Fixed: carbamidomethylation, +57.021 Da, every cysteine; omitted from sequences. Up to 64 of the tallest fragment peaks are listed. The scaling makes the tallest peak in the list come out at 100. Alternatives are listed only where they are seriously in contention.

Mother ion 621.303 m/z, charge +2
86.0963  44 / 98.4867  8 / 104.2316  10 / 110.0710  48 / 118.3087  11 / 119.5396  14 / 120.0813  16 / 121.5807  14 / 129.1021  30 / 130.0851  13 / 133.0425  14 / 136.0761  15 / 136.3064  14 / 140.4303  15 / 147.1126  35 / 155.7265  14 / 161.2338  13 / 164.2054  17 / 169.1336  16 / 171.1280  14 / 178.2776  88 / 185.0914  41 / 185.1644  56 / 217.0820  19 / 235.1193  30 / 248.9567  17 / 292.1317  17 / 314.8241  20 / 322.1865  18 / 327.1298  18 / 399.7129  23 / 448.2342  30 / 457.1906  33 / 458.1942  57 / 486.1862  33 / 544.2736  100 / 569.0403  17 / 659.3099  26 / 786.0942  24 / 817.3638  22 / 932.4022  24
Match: VIPDGTDPNDAK [fairly high, 85%]; alternatively another sequence or form [very low, 15%]
Modifications: none
Cleavages seen: 5 of 11
Measured neutral mass: 1240.591 Da
Annotation:
147.1126  y1+
544.2736  y5+
659.3099  y6+
817.3638  y8+
932.4022  y9+
129.1021  y1-H2O+
130.0851  y1-NH3+
458.1942  y9-NH3++
185.1644  a2+
327.1298  internal-DPN
486.1862  internal-PDGTD
86.0963  imm(L/I)

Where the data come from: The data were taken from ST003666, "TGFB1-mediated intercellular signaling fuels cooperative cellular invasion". Derived from Homo sapiens. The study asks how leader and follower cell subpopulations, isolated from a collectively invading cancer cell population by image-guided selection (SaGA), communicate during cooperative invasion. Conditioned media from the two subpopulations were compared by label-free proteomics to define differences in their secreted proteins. Conditions of this sample: material: conditioned medium; strain: leader subpopulation. Cleavage enzyme: trypsin. Fragmentation by HCD; spectra measured on Thermo Orbitrap Fusion Lumos Tribrid.